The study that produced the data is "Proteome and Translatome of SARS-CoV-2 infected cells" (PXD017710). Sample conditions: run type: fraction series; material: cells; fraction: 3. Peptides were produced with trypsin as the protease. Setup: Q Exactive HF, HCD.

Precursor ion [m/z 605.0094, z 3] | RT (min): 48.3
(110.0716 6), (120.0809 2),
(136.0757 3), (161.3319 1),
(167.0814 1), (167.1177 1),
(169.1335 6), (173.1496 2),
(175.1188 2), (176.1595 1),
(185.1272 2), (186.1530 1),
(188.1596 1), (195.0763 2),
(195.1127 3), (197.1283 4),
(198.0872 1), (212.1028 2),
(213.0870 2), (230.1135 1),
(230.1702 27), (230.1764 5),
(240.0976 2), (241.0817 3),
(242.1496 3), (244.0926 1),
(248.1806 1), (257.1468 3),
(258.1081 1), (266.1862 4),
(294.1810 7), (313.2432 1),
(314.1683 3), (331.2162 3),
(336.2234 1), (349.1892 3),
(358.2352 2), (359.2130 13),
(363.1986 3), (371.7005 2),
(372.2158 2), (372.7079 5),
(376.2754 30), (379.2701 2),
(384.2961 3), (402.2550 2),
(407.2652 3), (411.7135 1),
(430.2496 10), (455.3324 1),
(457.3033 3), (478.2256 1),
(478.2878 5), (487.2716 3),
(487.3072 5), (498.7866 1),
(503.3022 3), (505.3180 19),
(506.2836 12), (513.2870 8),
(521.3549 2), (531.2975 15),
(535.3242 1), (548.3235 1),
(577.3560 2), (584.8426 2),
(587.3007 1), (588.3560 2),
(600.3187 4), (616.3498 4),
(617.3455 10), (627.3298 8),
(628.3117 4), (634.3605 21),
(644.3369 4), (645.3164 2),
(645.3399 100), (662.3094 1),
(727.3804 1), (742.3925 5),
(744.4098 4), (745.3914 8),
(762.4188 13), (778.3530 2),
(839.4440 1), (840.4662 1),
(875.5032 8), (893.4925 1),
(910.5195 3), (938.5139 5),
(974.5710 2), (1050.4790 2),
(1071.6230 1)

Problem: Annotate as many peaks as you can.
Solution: 376.2754 -> y1, 505.3180 -> y2, 634.3605 -> y3, 762.4188 -> y4, 875.5032 -> y5, 974.5710 -> y6, 1071.6230 -> y7, 584.8426 -> y8^2+, 359.2130 -> b1, 430.2496 -> b2, 531.2975 -> b3, 645.3399 -> b4, 742.3925 -> b5, 839.4440 -> b6, 938.5139 -> b7, 487.3072 -> y2-18, 616.3498 -> y3-18, 744.4098 -> y4-18, 745.3914 -> y4-17, 372.7079 -> y4-18^2+, 513.2870 -> b3-18, 627.3298 -> b4-18, 628.3117 -> b4-17, 331.2162 -> a1, 402.2550 -> a2, 503.3022 -> a3, 617.3455 -> a4, 910.5195 -> a7, 167.1177 -> int. PP-28, 169.1335 -> int. PV-28, 195.1127 -> int. PP, 197.1283 -> int. PV, 212.1028 -> int. NP, 230.1135 -> int. QE-28, 240.0976 -> int. QE-18, 242.1496 -> int. IQ, 258.1081 -> int. QE, 294.1810 -> int. PPV, 407.2652 -> int. PPVI, 535.3242 -> int. PPVIQ, 230.1702 -> tag ion

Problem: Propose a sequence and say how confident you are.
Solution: [TMT6plex]-EATNPPVIQEEK[TMT6plex], probability 99%

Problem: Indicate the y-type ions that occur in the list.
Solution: y1, y2, y3, y4, y5, y6, y7 and y8.

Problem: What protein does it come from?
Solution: Protein disulfide-isomerase A3 (PDIA3, P30101), residues 483 to 494.